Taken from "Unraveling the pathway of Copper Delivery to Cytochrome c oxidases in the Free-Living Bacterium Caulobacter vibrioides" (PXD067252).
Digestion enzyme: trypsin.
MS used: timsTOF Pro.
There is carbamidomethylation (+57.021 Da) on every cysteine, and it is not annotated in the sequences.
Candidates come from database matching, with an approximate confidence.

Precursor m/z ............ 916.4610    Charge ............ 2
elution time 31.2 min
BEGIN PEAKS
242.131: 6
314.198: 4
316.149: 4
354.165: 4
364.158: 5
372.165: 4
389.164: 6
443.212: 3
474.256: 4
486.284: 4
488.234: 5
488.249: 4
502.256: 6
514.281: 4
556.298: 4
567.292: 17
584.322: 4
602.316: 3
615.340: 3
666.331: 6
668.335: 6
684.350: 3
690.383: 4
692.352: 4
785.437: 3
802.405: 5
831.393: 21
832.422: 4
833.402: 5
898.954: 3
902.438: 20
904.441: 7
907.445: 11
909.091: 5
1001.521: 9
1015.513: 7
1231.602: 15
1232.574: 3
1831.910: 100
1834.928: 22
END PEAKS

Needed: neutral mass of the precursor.
1830.907 Da = 2 × (m/z − 1.00728).

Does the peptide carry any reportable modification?
No reportable modification.

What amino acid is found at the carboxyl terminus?
It is lysine (K).

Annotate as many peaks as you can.
567.292 y5; 668.335 y6; 831.393 y7; 902.438 y8; 1015.513 y9; 1231.602 y11; 802.405 y15++; 316.149 b3; 488.234 b5; 1001.521 b10; 443.212 y8-NH3++; 684.350 b7-H2O; 907.445 p-H2O++; 1831.910 p; 364.158 int PEH; 389.164 int ESTA

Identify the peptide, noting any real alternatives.
VESTAITDIAYTPEHGK [99%]

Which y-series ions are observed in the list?
y5, y6, y7, y8, y9, y11 and y15.